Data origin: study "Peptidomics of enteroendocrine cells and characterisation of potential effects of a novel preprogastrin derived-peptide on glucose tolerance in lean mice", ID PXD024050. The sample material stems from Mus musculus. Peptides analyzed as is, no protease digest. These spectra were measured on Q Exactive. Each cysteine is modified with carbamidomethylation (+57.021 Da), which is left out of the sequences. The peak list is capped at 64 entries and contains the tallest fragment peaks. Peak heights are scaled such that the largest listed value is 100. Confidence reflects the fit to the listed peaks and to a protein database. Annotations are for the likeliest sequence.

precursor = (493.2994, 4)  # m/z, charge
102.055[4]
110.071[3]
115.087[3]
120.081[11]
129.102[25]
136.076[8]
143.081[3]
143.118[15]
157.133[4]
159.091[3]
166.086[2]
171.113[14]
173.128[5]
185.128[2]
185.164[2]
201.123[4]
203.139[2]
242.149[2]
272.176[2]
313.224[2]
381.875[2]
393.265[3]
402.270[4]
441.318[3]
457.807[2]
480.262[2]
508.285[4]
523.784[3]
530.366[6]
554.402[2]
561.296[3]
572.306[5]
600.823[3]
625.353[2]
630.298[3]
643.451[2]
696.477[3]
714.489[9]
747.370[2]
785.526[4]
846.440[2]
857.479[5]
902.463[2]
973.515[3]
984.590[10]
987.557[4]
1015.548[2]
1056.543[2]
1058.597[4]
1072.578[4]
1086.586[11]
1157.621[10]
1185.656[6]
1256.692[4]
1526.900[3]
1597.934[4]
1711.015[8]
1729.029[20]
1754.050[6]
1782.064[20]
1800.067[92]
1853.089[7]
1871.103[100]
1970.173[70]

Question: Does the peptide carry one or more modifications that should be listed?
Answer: No, none to report.

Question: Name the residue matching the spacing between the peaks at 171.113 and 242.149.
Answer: Peak-to-peak difference 71.036; matches alanine (A), residue mass 71.037.

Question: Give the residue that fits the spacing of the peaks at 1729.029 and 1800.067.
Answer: The match is alanine (A): gap 71.038, residue mass 71.037.

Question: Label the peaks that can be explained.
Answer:
203.139  y2
402.270  y4
530.366  y5
643.451  y6
714.489  y7
785.526  y8
393.265  y8^2
1729.029  y17
1800.067  y18
1871.103  y19
171.113  b2
242.149  b3
1072.578  b11
1185.656  b12
1256.692  b13
185.128  y2-18
1711.015  y17-18
1782.064  y18-18
1853.089  y19-18
143.118  a2
1970.173  p
115.087  internal AA-28
143.081  internal AA
173.128  internal SL-28
201.123  internal SL
313.224  internal ALK
441.318  internal ALKK
102.055  immonium E

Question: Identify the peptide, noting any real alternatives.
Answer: VAASKERSGVSLAALKKALA
ID confidence: 98%

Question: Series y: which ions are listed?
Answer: y2, y4, y5, y6, y7, y8, y17, y18 and y19.

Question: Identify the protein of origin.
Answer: Histone H1.2 (H1-2, P15864), residues 48 to 67 (not unique: other genes encoding it, 2).

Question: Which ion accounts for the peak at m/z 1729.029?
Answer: m/z 1729.029 = y17; the last 17 residues (SKERSGVSLAALKKALA), charge 1+.

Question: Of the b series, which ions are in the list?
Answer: b2, b3, b11, b12 and b13.